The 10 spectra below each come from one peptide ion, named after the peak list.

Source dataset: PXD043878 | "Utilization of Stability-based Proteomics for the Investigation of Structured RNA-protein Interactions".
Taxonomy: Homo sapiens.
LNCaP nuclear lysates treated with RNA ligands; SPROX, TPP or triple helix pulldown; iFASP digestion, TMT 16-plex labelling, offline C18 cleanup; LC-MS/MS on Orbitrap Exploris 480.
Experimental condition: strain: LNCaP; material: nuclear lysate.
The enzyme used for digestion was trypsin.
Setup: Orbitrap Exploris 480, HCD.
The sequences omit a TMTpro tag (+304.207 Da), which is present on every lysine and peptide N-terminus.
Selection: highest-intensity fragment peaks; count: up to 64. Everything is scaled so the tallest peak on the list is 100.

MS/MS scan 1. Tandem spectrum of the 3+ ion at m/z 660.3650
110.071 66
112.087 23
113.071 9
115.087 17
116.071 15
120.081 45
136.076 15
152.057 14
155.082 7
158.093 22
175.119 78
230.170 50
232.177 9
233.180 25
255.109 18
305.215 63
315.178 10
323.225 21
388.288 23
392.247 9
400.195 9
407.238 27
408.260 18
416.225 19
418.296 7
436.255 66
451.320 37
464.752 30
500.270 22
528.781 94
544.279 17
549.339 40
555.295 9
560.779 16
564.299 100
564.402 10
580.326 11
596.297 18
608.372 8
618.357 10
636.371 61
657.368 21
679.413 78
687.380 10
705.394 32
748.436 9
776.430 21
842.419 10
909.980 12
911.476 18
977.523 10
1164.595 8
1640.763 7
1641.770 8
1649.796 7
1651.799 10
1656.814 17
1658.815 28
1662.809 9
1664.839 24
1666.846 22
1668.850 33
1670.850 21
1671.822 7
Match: STSFDRMQSALK (0.90)
Molecular formula: C73[13C]14H145N19[15N]4O26S
Calculated monoisotopic mass: 1978.0803 Da
Organism: Homo sapiens
Observed mass: 1978.073 Da
Assigned peaks: 112.087 = R-NH3 immonium, 120.081 = F immonium, 305.215 = tag ion, 392.247 = b1+, 451.320 = y1+, 564.402 = y2+, 580.326 = b3+, 842.419 = b5+

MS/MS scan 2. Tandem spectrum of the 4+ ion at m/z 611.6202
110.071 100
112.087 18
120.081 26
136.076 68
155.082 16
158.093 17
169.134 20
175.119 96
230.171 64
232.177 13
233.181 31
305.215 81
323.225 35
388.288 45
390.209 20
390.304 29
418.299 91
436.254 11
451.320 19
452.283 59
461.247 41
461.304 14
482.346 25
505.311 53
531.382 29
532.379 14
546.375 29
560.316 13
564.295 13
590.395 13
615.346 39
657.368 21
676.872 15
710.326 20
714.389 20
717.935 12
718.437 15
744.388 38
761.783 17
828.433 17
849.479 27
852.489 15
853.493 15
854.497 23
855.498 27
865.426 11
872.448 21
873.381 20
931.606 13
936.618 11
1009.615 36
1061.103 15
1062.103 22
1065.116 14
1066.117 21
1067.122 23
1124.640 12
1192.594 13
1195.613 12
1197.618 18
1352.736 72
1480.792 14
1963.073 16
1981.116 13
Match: IIKQPMDMGTIKR (0.99)
Molecular formula: C90[13C]21H194N22[15N]6O27S2
Calculated monoisotopic mass: 2442.4636 Da
Organism: Homo sapiens
Observed mass: 2442.452 Da
Assigned peaks: 112.087 = R-NH3 immonium, 158.093 = y1-NH3+, 175.119 = y1+, 305.215 = tag ion, 390.304 = a1+, 418.299 = b1+, 482.346 = b3++, 505.311 = y6++, 531.382 = b2+, 546.375 = b4++, 590.395 = y2-NH3+, 676.872 = y9++, 717.935 = b7++, 718.437 = b7++ isotope, 853.493 = b10-H2O++, 1009.615 = y6+, 1124.640 = y7+, 1352.736 = y9+, 1480.792 = y10+

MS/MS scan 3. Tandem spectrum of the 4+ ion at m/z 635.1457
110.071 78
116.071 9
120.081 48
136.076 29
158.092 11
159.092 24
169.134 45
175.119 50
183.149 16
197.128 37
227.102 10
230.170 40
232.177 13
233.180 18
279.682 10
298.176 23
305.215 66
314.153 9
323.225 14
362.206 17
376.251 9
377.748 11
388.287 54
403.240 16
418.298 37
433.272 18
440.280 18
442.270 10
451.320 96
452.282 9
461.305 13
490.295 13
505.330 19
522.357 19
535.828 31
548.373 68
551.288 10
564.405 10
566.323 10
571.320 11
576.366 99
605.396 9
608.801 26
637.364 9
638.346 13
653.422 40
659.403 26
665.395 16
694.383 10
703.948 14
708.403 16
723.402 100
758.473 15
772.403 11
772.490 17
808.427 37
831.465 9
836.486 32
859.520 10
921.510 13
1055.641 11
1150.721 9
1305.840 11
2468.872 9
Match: LSAM[+15.9949]LVPVTPEVKPK (0.99)
Molecular formula: C98[13C]21H204N20[15N]6O30S
Calculated monoisotopic mass: 2536.5484 Da
Organism: Homo sapiens
Observed mass: 2536.554 Da
Assigned peaks: 298.176 = PVT internal, 305.215 = tag ion, 418.298 = b1+, 451.320 = y1+, 505.330 = b2+, 548.373 = y2+, 576.366 = b3+, 653.422 = y6++, 659.403 = b4-CH4SO+, 703.948 = y7++, 723.402 = b4+, 758.473 = PEVK internal, 772.490 = b5-CH4SO+, 836.486 = b5+, 1305.840 = y6+

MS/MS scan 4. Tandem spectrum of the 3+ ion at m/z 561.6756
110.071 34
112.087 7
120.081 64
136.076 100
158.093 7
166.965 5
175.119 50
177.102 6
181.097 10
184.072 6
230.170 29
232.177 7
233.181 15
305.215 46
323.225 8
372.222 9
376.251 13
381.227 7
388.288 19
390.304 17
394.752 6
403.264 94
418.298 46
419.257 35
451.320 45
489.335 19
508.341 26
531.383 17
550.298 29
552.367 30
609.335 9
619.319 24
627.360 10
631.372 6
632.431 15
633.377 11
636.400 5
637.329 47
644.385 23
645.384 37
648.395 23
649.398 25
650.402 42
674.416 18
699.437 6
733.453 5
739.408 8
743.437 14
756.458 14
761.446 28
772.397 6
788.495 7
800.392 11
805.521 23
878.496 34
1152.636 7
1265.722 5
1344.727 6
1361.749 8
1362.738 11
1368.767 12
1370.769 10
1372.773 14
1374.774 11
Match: LLTMDPTKR (0.99)
Molecular formula: C62[13C]14H133N15[15N]4O20S
Calculated monoisotopic mass: 1682.0046 Da
Organism: Homo sapiens
Observed mass: 1682.005 Da
Assigned peaks: 112.087 = R-NH3 immonium, 158.093 = y1-NH3+, 175.119 = y1+, 305.215 = tag ion, 390.304 = a1+, 394.752 = y4-NH3++, 403.264 = y4++, 418.298 = b1+, 531.383 = b2+, 632.431 = b3+, 788.495 = y4-NH3+, 805.521 = y4+, 878.496 = b5+, 1152.636 = y7+, 1265.722 = y8+

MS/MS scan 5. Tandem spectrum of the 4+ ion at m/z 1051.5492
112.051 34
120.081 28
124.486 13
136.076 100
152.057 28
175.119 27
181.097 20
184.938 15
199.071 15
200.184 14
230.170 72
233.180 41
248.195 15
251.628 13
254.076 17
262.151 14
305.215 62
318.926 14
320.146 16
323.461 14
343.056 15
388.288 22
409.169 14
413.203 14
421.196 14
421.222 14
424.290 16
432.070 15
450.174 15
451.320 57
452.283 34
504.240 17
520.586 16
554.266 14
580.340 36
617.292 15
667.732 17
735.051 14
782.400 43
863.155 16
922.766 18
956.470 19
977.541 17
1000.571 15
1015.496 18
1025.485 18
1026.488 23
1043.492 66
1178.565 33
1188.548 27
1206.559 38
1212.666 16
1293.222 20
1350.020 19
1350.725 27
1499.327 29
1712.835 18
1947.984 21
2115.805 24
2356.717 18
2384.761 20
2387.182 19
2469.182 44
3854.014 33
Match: FQSDSSSYPTVDSNSLLGQSRLETAESKEK (0.90)
Molecular formula: C162[13C]21H295N41[15N]6O64
Calculated monoisotopic mass: 4202.1801 Da
Organism: Homo sapiens
Observed mass: 4202.168 Da
Assigned peaks: 120.081 = F immonium, 136.076 = Y immonium, 305.215 = tag ion, 413.203 = PTVD internal, 424.290 = a1+, 451.320 = y1+, 452.283 = b1+, 580.340 = b2+, 782.400 = b4+, 956.470 = b6+, 1015.496 = a7+, 1025.485 = b7-H2O+, 1026.488 = b7-H2O+ isotope, 1043.492 = b7+, 1178.565 = a8+, 1188.548 = b8-H2O+, 1206.559 = b8+, 1293.222 = y18++, 1350.725 = y19++, 1499.327 = y22++

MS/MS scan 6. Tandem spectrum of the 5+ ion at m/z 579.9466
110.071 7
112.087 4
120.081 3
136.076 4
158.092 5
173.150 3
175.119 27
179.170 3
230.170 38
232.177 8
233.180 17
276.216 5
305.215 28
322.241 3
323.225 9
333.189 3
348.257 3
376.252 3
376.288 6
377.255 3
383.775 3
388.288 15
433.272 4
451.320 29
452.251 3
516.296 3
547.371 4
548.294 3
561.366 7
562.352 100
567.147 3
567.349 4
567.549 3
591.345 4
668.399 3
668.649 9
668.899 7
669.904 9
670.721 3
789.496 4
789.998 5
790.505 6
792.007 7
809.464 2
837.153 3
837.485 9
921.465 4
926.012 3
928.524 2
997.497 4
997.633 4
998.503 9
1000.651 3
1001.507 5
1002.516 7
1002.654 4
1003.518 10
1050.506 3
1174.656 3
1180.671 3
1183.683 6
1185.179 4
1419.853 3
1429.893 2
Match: M[+15.9949]KPKKENSETTLTR (0.90)
Molecular formula: C101[13C]28H223N25[15N]8O37S
Calculated monoisotopic mass: 2894.7006 Da
Organism: Homo sapiens
Observed mass: 2894.697 Da
Assigned peaks: 112.087 = R-NH3 immonium, 158.092 = y1-NH3+, 175.119 = y1+, 305.215 = tag ion, 452.251 = b1+, 567.147 = precursor-CH4SO^5, 567.349 = precursor-CH4SO^5 isotope, 567.549 = precursor-CH4SO^5 2nd isotope, 591.345 = y5+, 921.465 = y8+, 1050.506 = y9+

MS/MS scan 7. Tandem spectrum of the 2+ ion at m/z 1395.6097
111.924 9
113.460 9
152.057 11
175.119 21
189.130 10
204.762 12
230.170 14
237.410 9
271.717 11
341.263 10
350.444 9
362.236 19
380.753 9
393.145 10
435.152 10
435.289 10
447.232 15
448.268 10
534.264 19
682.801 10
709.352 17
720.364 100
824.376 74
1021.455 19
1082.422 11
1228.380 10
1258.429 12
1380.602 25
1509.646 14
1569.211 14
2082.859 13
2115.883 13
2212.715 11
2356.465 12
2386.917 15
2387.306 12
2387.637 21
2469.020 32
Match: GTMDDISQEEGSSQGEDSVSGSQR (0.90)
Molecular formula: C102[13C]7H177N31[15N]2O50S
Calculated monoisotopic mass: 2789.2218 Da
Organism: Homo sapiens
Observed mass: 2789.205 Da
Assigned peaks: 175.119 = y1+, 362.236 = b1+, 435.289 = a2+, 447.232 = y4+, 534.264 = y5+, 709.352 = b4+, 720.364 = y7+, 824.376 = b5+, 1021.455 = y10+, 1380.602 = y14+, 1509.646 = y15+

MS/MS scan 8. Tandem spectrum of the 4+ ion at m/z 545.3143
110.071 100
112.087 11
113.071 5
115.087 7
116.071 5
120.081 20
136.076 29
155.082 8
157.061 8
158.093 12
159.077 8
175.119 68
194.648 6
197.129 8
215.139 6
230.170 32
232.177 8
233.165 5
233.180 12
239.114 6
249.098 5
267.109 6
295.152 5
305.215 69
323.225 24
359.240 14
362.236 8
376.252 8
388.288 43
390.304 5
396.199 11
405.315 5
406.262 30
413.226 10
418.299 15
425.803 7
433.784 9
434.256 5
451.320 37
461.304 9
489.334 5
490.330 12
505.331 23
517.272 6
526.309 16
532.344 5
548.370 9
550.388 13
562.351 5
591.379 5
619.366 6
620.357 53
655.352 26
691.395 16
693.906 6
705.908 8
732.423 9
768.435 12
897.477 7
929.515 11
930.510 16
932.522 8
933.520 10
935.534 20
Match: TVDATGKEIELTHR (0.99)
Molecular formula: C82[13C]14H162N22[15N]4O30
Calculated monoisotopic mass: 2177.2301 Da
Organism: Homo sapiens
Observed mass: 2177.228 Da
Assigned peaks: 110.071 = H immonium, 112.087 = R-NH3 immonium, 158.093 = y1-NH3+, 159.077 = TG internal, 175.119 = y1+, 197.129 = LT-H2O internal, 215.139 = LT internal, 239.114 = TH internal, 295.152 = y2-NH3+, 305.215 = tag ion, 396.199 = y3-NH3+, 406.262 = b1+, 413.226 = y3+, 490.330 = GK internal, 505.331 = b2+, 526.309 = y4+, 562.351 = KE internal, 591.379 = TGK internal, 620.357 = b3+, 655.352 = y5+, 691.395 = b4+, 693.906 = y9++, 705.908 = b8++, 768.435 = y6+, 897.477 = y7+

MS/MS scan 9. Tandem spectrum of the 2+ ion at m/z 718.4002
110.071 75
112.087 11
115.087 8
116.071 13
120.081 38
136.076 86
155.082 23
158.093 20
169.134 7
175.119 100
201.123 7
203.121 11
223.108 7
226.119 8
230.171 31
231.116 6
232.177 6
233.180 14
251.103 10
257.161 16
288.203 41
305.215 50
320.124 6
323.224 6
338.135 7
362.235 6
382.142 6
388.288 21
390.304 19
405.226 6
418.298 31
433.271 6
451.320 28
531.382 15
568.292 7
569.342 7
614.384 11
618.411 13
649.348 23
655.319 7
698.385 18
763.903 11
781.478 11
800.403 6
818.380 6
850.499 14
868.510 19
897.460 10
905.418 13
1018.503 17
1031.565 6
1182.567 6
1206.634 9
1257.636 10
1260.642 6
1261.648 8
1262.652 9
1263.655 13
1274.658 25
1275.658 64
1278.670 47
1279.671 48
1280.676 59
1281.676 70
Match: LISYSYMVR (0.99)
Molecular formula: C60[13C]7H107N13[15N]2O17S
Calculated monoisotopic mass: 1434.7866 Da
Organism: Homo sapiens
Observed mass: 1434.786 Da
Assigned peaks: 112.087 = R-NH3 immonium, 136.076 = Y immonium, 158.093 = y1-NH3+, 175.119 = y1+, 257.161 = y2-NH3+, 305.215 = tag ion, 320.124 = SYS-H2O internal, 338.135 = SYS internal, 382.142 = SYM internal, 390.304 = a1+, 405.226 = y3+, 418.298 = b1+, 531.382 = b2+, 568.292 = y4+, 618.411 = b3+, 655.319 = y5+, 781.478 = b4+, 818.380 = y6+, 850.499 = b5-H2O+, 868.510 = b5+, 905.418 = y7+, 1018.503 = y8+, 1031.565 = b6+

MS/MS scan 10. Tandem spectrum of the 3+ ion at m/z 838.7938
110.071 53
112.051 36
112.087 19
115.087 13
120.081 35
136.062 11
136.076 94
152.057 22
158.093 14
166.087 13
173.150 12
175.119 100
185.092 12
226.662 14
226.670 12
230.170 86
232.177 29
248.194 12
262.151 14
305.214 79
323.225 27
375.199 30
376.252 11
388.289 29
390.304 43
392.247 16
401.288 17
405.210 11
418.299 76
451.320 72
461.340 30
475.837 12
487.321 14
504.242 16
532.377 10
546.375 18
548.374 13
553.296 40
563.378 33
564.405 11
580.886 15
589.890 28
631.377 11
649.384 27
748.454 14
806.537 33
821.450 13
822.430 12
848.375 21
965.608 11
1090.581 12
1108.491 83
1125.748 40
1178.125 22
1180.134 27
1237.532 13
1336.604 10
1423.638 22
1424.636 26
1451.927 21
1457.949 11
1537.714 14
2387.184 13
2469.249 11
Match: LKQLSVEPYSQEEAER (0.99)
Molecular formula: C98[13C]14H182N24[15N]4O36
Calculated monoisotopic mass: 2513.3623 Da
Organism: Homo sapiens
Observed mass: 2513.360 Da
Assigned peaks: 112.087 = R-NH3 immonium, 136.076 = Y immonium, 158.093 = y1-NH3+, 175.119 = y1+, 305.214 = tag ion, 375.199 = y3+, 390.304 = a1+, 418.299 = b1+, 504.242 = y4+, 546.375 = b4++, 580.886 = b5-H2O++, 589.890 = b5++, 848.375 = y7+, 1108.491 = y9+, 1237.532 = y10+, 1336.604 = y11+, 1423.638 = y12+, 1424.636 = y12+ isotope